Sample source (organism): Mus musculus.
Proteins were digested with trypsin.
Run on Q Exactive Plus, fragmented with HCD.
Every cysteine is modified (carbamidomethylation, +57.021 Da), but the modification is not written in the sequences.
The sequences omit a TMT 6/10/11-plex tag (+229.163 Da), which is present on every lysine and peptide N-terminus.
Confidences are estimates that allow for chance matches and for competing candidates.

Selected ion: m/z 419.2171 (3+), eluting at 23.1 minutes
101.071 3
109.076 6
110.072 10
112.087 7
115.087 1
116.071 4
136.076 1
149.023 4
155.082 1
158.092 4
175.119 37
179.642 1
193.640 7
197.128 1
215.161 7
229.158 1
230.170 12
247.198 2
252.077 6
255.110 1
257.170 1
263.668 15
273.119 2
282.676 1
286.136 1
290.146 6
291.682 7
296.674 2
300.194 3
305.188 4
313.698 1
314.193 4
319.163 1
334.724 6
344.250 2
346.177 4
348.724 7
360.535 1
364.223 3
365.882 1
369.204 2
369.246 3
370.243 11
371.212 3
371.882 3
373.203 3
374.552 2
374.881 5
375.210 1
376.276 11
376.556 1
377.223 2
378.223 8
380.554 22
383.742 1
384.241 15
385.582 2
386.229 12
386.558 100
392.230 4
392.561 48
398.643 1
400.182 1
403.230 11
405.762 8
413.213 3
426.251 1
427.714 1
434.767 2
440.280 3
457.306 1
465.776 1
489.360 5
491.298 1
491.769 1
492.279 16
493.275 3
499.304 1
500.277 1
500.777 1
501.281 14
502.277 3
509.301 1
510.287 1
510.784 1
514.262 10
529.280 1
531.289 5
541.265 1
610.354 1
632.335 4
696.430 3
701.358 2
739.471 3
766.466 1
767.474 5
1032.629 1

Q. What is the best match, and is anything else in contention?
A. {"RAS[+79.9663]TQLDR": "high"}

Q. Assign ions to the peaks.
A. 101.071 (imm. Q); 112.087 (imm. R-NH3); 158.092 (y1-NH3); 175.119 (y1); 193.640 (b1²⁺); 229.158 (b2²⁺); 230.170 (cleaved tag); 263.668 (b3-H3PO4²⁺); 273.119 (y2-NH3); 290.146 (y2); 314.193 (b4-H3PO4²⁺); 378.223 (b5-H3PO4²⁺); 386.558 (precursor-H3PO4³⁺); 403.230 (y3); 413.213 (precursor-H2O³⁺); 434.767 (b6-H3PO4²⁺); 440.280 (b2-NH3); 457.306 (b2); 492.279 (b7-H3PO4²⁺); 514.262 (y4-NH3); 531.289 (y4); 541.265 (b7²⁺); 632.335 (y5); 701.358 (y6-H3PO4)